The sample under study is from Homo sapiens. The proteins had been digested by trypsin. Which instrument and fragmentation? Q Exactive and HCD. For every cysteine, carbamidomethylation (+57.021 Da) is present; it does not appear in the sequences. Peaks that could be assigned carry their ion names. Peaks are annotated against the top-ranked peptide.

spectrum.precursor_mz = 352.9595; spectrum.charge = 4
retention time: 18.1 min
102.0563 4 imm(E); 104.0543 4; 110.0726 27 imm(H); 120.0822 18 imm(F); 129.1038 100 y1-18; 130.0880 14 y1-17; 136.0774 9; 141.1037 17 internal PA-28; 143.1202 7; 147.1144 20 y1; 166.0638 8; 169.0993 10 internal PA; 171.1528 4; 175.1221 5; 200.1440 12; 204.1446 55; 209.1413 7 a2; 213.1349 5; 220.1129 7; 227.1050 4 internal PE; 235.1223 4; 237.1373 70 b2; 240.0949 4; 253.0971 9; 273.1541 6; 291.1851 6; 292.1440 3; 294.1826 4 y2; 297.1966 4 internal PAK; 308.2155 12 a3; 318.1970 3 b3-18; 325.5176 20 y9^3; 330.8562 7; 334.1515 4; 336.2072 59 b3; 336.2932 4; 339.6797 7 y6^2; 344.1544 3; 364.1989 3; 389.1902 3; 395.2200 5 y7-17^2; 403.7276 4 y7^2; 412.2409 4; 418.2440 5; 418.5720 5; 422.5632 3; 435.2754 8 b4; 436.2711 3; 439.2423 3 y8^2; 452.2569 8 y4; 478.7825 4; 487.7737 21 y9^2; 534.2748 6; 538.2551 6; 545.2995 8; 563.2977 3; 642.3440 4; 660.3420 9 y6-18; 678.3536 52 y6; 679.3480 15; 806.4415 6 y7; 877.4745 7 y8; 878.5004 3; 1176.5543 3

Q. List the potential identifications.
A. VHVVPAKPEGTFK, almost certain

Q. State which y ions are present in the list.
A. y1, y2, y4, y6, y7, y8 and y9.

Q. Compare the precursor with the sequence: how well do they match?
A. That is an error of +15.2 ppm, since the calculated m/z is 352.9541.